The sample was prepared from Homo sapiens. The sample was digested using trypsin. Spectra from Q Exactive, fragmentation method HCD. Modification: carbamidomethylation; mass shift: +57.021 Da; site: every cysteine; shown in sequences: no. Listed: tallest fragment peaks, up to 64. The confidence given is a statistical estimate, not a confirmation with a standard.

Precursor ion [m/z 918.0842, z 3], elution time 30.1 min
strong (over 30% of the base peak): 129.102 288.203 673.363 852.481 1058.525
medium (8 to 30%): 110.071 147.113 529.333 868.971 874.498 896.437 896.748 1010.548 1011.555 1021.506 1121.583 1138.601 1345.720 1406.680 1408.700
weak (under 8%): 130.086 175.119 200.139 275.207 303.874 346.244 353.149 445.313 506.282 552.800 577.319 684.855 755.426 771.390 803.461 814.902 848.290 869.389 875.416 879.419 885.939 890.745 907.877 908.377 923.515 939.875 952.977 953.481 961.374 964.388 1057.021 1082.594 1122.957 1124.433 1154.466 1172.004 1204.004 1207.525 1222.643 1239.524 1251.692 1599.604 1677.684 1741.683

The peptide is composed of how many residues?
24 residues in total.

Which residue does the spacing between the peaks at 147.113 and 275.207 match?
Taking the difference yields 128.094, in agreement with lysine (K), residue mass 128.095.

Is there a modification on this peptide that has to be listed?
Yes. What should be reported: oxidation on M3 and oxidation on M5.

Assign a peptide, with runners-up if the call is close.
SEM(+15.99)EM(+15.99)AHLYSLCDAAHAQTEVAKK 0.99

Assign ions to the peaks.
y1	147.113
y2	275.207
y3	346.244
y4	445.313
y7	803.461
y8	874.498
y9	1011.555
y9++	506.282
y10	1082.594
y11++	577.319
y14++	771.390
y15++	814.902
y16++	896.437
y17++	952.977
y18++	1021.506
y19++	1057.021
b7	848.290
b8	961.374
b9	1124.433
b13	1599.604
b15	1741.683
b16++	939.875
b20++	1154.466
b21++	1204.004
b22++	1239.524
y1-H2O	129.102
y1-NH3	130.086
b15-CH4SO	1677.684
parent-CH4SO+++	896.748
imm. H	110.071
y17++ 13C	953.481
Probably co-isolated: TSM(+15.99)CSIQSAPPEPATLK, 2+, precursor 917.44. Ions: y5 529.333, y7 755.426, y8 852.481, y9 923.515, y10 1010.548, y11 1138.601, y12 1251.692